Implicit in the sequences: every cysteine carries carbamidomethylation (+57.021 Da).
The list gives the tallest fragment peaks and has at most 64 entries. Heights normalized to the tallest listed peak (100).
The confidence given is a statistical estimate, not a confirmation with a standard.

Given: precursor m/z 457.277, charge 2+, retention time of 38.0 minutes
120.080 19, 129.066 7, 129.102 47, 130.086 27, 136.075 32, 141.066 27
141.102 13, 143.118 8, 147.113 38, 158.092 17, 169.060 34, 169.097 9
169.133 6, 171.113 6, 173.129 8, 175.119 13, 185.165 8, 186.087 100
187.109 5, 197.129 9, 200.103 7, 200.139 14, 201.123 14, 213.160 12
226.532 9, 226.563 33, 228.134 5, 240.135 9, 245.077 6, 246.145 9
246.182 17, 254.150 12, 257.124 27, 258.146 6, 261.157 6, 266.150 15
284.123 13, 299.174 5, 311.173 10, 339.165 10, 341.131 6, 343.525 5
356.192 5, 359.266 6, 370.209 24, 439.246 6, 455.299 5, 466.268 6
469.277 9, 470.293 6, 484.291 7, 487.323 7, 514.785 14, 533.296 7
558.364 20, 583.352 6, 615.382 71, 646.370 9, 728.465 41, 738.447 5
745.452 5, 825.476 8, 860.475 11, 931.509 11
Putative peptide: ANLGAQLVK, probability 99%
Mods: none
Molecular formula: C40H72N12O12
Theoretical neutral mass: 912.5393 Da
Explained intensity: 60%
Backbone bonds with an ion: 7 of 8
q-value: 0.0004
From protein: Chaperonin GroEL (groL, A0ABX5QTC8)
Residues: 66-74
Species: Fervidobacterium changbaicum
Cleavage: one end was not made by the enzyme
Stretches of unproven order: A1-N2
Peaks accounted for: [(129.066, "internal GA"), (129.102, "y1-H2O"), (130.086, "y1-NH3"), (143.118, "internal LG-CO"), (147.113, "y1"), (158.092, "a2"), (169.060, "b2-NH3"), (171.113, "internal LG"), (185.165, "internal LV-CO"), (186.087, "b2"), (200.103, "internal AQ"), (200.139, "internal NL-CO"), (213.160, "internal LV"), (228.134, "internal NL"), (246.182, "y2"), (257.124, "internal GAQ"), (299.174, "b3"), (339.165, "b4-NH3"), (356.192, "b4"), (359.266, "y3"), (370.209, "internal LGAQ"), (470.293, "y4-NH3"), (487.323, "y4"), (558.364, "y5"), (615.382, "y6"), (728.465, "y7"), (825.476, "y8-NH3")]

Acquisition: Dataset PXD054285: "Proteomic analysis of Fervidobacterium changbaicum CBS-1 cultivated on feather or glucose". Source organism: Fervidobacterium changbaicum. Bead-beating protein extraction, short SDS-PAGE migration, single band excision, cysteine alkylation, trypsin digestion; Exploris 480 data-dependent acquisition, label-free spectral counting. Conditions of this sample: strain: CBS-1; genome: CP026721. Digested with trypsin. Analysis was carried out on Orbitrap Exploris 480.